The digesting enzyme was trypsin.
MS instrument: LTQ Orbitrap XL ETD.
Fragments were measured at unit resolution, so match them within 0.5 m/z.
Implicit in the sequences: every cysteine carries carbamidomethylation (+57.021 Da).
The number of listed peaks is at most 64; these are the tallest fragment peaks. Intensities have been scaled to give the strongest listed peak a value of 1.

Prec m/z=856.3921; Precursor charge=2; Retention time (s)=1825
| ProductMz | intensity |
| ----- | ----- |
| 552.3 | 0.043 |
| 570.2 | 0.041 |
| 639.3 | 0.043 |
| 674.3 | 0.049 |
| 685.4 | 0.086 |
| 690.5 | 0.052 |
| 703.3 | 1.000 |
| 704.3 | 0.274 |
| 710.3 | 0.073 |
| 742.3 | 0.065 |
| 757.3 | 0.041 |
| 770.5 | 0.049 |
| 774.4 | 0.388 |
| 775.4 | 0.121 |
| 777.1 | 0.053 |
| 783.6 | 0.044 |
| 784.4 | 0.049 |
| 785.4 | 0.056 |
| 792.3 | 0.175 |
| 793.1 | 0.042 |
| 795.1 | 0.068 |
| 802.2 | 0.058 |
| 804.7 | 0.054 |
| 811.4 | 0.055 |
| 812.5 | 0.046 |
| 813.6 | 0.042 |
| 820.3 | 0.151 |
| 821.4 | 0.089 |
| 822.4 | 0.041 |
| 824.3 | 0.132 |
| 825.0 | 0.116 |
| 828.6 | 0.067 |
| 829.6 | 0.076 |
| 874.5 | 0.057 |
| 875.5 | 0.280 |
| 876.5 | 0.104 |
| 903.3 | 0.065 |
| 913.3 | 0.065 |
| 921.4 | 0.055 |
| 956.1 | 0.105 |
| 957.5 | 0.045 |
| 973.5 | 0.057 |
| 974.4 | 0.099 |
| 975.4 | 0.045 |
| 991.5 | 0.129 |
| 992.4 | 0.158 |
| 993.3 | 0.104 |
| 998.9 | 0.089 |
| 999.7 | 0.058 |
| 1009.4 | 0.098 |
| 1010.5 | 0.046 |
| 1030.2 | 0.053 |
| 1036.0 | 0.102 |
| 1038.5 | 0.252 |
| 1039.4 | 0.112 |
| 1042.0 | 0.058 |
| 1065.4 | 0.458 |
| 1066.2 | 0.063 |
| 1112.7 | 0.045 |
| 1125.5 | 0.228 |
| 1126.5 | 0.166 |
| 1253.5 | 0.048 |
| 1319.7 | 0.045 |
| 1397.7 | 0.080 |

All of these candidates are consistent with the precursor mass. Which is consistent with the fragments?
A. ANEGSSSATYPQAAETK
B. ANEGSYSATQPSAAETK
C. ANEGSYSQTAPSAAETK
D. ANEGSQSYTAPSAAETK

It's D: ANEGSQSYTAPSAAETK. Matched ions (b and y): 5 for A, 5 for B, 7 for C and 10 for D.

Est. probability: 0.99
Peak assignments:
703.3 → y7
774.4 → y8
875.5 → y9
1038.5 → y10
1125.5 → y11
1253.5 → y12
1397.7 → y14
674.3 → b7
1009.4 → b10
685.4 → y7-H2O
757.3 → y8-NH3
570.2 → b6-NH3
820.3 → b8-NH3
921.4 → b9-NH3
991.5 → b10-H2O
992.4 → b10-NH3
704.3 → y7 isotope
775.4 → y8 isotope
821.4 → b8-NH3 isotope
876.5 → y9 isotope
993.3 → b10-NH3 isotope
1010.5 → b10 isotope
1039.4 → y10 isotope
1126.5 → y11 isotope